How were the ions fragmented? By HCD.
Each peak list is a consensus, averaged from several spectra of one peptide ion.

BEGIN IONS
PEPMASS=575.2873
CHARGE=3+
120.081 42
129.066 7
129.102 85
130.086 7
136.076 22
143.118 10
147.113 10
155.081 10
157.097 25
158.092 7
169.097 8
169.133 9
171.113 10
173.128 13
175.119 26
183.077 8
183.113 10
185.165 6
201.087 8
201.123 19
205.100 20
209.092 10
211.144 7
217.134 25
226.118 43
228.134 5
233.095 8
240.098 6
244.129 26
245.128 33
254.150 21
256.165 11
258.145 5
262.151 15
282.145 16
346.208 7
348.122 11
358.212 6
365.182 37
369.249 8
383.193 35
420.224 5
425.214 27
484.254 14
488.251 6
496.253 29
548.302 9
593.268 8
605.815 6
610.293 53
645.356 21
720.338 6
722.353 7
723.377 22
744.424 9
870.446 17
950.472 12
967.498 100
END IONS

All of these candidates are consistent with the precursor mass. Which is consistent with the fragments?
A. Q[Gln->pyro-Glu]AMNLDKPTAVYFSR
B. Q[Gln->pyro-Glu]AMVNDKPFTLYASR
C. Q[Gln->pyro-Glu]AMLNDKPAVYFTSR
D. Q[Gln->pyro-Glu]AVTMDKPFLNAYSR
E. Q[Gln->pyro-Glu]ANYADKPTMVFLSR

Answer: D (Q[Gln->pyro-Glu]AVTMDKPFLNAYSR). b and y ions matched in the spectrum: 3 for A, 4 for B, 3 for C, 14 for D and 3 for E.

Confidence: almost certain
Annotation:
  120.08 imm. F
  136.08 imm. Y
  143.12 internal-AV-CO
  155.08 a(2)
  158.09 y(1)-NH3
  171.11 internal-AV
  173.13 internal-VT-CO
  175.12 y(1)
  183.08 b(2)
  183.11 internal-VT-H2O
  201.12 internal-VT
  205.10 internal-TM-CO
  217.13 internal-PF-CO
  228.13 internal-LN
  233.10 internal-TM
  244.13 internal-DK
  245.13 internal-PF
  254.15 a(3)
  262.15 y(2)
  282.15 b(3)
  348.12 internal-TMD
  358.21 internal-PFL
  365.18 b(4)-H2O
  383.19 b(4)
  425.21 y(3)
  484.25 y(8)(2+)
  488.25 internal-DKPF
  496.25 y(4)
  548.30 y(9)(2+)
  593.27 y(5)-NH3
  605.82 y(10)(2+)
  610.29 y(5)
  723.38 y(6)
  870.45 y(7)
  950.47 y(8)-NH3
  967.50 y(8)